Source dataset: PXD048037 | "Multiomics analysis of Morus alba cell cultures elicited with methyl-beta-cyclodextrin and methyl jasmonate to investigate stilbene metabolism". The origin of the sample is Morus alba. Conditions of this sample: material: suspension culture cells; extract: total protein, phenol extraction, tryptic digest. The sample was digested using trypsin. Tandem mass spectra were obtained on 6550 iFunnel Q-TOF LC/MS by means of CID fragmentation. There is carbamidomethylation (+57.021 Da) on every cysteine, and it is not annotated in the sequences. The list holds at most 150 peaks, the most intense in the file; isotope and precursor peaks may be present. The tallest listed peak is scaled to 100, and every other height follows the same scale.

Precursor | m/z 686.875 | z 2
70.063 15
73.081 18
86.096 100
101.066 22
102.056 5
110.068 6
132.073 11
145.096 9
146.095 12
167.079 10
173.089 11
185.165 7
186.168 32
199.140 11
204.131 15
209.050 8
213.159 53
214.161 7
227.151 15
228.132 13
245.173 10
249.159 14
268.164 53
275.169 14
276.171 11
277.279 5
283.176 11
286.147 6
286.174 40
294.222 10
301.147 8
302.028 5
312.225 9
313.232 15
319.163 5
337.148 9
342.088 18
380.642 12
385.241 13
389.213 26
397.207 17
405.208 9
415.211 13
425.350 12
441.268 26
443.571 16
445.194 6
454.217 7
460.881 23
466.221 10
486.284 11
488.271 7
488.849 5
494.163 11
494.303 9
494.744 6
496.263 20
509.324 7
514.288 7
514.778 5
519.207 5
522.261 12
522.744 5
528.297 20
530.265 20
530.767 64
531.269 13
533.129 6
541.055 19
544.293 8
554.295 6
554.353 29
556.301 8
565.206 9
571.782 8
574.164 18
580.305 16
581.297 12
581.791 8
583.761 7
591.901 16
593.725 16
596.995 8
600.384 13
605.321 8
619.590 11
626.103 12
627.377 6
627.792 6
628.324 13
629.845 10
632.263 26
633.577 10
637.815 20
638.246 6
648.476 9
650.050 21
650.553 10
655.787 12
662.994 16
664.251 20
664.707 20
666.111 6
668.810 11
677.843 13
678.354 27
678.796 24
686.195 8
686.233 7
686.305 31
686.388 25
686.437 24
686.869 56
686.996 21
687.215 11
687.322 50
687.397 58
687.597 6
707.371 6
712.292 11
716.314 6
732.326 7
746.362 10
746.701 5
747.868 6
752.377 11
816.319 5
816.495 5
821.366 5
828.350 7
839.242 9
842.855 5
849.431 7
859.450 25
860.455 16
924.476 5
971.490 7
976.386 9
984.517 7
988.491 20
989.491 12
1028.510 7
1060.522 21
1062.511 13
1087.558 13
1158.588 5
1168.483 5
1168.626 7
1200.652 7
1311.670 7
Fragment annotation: 275.169 = y2 | 389.213 = y3 | 488.271 = y4 | 746.362 = y6 | 859.450 = y7 | 988.491 = y8 | 494.744 = y8(2+) | 1087.558 = y9 | 544.293 = y9(2+) | 1200.652 = y10 | 173.089 = b2 | 286.174 = b3 | 385.241 = b4 | 514.288 = b5 | 627.377 = b6 | 984.517 = b9 | 268.164 = b3-H2O | 145.096 = a2 | 678.354 = precursor-NH3(2+) | 686.869 = precursor(2+) | 86.096 = imm L/I | 102.056 = imm E | 860.455 = y7 M+1 | 989.491 = y8 M+1
Top hit: ATLVELEEVNQK [0.99]
Modified residues: none; Formula: C59H101N15O22; Monoisotopic mass: 1371.7246 Da; Intensity explained: 23%; Bonds covered: 8 of 11; Source protein: Tubulin-specific chaperone A (L484_023817, W9R525)